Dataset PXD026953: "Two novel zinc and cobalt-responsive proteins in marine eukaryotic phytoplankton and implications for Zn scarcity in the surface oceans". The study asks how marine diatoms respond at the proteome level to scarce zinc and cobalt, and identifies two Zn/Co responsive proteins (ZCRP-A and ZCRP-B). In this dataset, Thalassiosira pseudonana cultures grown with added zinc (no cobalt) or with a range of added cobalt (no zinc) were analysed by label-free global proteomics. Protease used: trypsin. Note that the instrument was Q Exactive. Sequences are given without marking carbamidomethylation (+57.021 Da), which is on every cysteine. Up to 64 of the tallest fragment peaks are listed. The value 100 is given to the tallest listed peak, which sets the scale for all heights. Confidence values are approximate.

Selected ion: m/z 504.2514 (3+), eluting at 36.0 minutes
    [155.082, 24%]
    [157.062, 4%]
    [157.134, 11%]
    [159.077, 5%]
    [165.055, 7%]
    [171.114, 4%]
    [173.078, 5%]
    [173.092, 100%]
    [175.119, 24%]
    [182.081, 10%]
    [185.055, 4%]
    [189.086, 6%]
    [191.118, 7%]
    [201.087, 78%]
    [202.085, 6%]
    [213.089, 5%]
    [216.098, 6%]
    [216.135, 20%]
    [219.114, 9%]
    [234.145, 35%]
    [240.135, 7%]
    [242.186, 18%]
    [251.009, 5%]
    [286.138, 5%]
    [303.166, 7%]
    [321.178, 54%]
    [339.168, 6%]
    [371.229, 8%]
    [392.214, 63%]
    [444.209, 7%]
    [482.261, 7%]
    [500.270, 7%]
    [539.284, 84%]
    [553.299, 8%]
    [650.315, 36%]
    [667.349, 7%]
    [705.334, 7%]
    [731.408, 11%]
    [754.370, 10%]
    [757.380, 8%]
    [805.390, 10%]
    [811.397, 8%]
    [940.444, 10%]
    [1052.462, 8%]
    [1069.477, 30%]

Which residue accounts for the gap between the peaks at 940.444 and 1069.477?
They sit 129.033 apart, and that matches glutamate (E) (residue mass 129.043).

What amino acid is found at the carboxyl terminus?
Lysine [K].

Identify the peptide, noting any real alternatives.
AELKEEGSQFASSK
Certainty: 99%
Alternative assignments: nothing close

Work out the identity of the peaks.
234.145 [y2], 321.178 [y3], 392.214 [y4], 539.284 [y5], 667.349 [y6], 754.370 [y7], 811.397 [y8], 940.444 [y9], 1069.477 [y10], 201.087 [b2], 757.380 [b7], 216.135 [y2-18], 303.166 [y3-18], 650.315 [y6-17], 1052.462 [y10-17], 553.299 [b5-18], 173.092 [a2], 159.077 [int AS], 191.118 [int FA-28], 216.098 [int SQ], 219.114 [int FA], 242.186 [int LK], 371.229 [int ELK], 444.209 [int KEEG], 500.270 [int ELKE]